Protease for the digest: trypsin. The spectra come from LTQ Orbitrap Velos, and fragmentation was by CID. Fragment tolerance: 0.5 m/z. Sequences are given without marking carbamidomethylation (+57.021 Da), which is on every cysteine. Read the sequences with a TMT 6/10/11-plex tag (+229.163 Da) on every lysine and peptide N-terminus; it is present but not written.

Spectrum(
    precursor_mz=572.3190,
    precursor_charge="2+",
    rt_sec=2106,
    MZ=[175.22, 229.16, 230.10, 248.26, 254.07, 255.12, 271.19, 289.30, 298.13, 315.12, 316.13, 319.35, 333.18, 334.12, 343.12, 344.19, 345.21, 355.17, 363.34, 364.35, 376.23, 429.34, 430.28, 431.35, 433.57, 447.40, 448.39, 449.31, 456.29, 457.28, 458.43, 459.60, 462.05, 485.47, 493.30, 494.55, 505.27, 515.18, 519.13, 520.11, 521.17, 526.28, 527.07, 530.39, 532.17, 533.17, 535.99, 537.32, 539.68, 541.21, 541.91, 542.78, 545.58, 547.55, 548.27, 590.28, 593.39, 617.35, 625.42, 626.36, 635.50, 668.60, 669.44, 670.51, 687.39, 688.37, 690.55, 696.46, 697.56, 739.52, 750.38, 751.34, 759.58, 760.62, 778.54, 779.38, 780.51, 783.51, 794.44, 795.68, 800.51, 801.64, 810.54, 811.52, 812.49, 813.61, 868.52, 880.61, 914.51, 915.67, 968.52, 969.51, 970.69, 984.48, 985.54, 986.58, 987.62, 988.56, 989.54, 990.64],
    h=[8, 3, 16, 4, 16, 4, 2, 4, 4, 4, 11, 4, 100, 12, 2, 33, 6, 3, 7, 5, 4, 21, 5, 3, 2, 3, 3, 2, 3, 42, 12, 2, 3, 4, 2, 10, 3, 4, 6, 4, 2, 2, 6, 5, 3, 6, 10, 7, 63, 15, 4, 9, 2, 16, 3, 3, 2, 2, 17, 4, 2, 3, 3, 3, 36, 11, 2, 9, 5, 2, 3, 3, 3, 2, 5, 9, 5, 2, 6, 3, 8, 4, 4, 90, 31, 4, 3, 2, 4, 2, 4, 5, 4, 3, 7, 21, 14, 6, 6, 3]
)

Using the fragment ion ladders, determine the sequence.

Since the precursor at m/z 572.3190 has charge 2+, its neutral mass is 1142.623 Da.

y ions: C-terminus first, starting mass water plus a proton (19.018):
y1 175.22: +156.20 = R
y3 333.18: +157.96 = a gap that may be A + S, or G + T (this step gives no order)
y ion 590.28: +257.10 = a gap that may be A + W, or C(+57.02) + P, or E + Q, or R + T (this step gives no order)
y ion 687.39: +97.11 = P
y ion 800.51: +113.12 = L/I
Last y -> MH+ (whole peptide): 343.12 = N with the terminal +229.16

The b series is read from the N-terminus and starts from a proton (1.007):
b2 457.28: +456.27 = a gap that may be A + R, or L/I + N, or Q + V, after taking off the terminal +229.16 (this step gives no order)
b4 625.42: +168.14 = a gap that may be A + P (this step gives no order)
b5 696.46: +71.04 = A
b6 811.52: +115.06 = D
b7 868.52: +57.00 = G
b8 969.51: +100.99 = T
From the last b ion to the whole peptide (MH+, less water): 156.11 = R

The complement of y 590.28 lies 71.06 from b 625.42: A

NLPAADGTR, calculated mass 1142.625 Da, is the peptide that was matched. The masses do not tell L from I, so that choice is not read from the ladders.

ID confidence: confident, 99%
Annotation: y1 (175.22), y3 (333.18), y6 (590.28), y7 (687.39), y8 (800.51), b2 (457.28), b4 (625.42), b5 (696.46), b6 (811.52), b7 (868.52), b8 (969.51), b3-NH3 (537.32), b6-NH3 (794.44), a2 (429.34), y3-NH3 or a1 (316.13), b1 or y7 2+ (344.19), b2 iso1 (458.43), b4 iso1 (626.36), y7 iso1 (688.37), b5 iso1 (697.56), y8 iso1 (801.64), b6 iso1 (812.49), b8 iso1 (970.69)